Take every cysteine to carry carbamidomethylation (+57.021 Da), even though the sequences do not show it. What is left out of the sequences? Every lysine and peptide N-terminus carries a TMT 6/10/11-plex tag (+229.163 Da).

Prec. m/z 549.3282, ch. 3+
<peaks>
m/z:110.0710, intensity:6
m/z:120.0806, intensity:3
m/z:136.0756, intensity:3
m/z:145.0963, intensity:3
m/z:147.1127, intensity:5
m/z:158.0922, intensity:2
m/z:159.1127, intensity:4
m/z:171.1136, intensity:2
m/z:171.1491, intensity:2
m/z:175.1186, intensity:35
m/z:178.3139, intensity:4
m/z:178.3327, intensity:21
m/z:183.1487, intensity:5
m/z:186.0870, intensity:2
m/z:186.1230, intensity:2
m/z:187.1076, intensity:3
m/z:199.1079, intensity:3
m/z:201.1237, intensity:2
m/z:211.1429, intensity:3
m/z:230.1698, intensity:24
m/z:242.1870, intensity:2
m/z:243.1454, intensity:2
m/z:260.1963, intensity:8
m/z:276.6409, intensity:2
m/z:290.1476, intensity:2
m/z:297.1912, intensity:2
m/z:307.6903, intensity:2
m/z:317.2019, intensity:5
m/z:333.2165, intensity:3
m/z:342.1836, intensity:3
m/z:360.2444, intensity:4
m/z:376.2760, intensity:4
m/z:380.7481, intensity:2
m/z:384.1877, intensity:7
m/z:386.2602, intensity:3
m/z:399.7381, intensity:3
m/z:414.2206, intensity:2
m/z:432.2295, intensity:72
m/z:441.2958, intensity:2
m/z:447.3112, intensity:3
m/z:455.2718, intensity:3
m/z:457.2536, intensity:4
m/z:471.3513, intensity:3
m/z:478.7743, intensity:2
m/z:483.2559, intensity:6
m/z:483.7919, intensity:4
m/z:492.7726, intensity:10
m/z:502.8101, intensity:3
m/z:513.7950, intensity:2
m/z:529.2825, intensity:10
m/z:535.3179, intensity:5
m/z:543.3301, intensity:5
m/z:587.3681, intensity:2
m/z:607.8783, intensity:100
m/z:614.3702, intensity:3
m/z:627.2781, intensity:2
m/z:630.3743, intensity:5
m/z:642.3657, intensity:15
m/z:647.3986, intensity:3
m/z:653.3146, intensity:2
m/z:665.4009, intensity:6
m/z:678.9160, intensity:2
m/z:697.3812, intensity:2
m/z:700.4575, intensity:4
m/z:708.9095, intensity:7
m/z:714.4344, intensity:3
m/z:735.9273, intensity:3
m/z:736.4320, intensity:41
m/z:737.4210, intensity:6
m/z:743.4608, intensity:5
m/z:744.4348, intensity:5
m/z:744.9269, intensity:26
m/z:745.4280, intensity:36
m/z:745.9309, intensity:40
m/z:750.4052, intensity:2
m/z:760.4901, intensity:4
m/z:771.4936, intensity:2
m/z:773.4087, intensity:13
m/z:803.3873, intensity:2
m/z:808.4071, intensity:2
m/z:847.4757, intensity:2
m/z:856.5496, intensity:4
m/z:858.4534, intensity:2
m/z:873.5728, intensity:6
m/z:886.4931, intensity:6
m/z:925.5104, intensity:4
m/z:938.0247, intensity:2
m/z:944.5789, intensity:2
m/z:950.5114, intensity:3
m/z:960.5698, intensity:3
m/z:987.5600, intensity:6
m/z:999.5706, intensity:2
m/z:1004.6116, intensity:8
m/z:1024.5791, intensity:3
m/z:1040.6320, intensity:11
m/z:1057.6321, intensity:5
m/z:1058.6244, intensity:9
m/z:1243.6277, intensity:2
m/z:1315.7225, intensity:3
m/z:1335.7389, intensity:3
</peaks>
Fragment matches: y8^2+ (607.8783); b2 (432.2295); b9^2+ (736.4320); y1 (175.1186); intact tag (230.1698); b4 (642.3657); b5 (773.4087); b3 (529.2825); y6 (1004.6116); y9^2+ (665.4009); b6 (886.4931); y5 (873.5728); y4-17 (743.4608); p-18^3+ (543.3301); y3-17 (630.3743); int PI-28 (183.1487); b1 (317.2019); y4 (760.4901); y5-17 (856.5496); int PI (211.1429); int PIML (455.2718); y6^2+ (502.8101); y3 (647.3986); int LK (471.3513); int PIM (342.1836); a4 (614.3702); b7 (999.5706); b8^2+ (678.9160); y4^2+ (380.7481); y1-17 (158.0922); y2 (290.1476); b2-18 (414.2206)
Ranked matches:
  SDPIMLLKDR (confidence 99%)
Matched intensity: 53%
Bond coverage: 9 of 9
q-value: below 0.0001
Neutral mass: 1644.963 Da
Order taken from the database: none

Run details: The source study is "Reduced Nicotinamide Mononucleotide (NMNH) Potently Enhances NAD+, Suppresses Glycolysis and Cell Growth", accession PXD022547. Sample species: Homo sapiens. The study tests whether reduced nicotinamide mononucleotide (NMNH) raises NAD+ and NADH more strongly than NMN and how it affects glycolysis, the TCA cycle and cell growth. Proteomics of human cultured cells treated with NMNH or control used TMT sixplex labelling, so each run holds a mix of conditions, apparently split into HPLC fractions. Enzyme used for proteolysis: trypsin. Spectra from Orbitrap Fusion Lumos, fragmentation method HCD.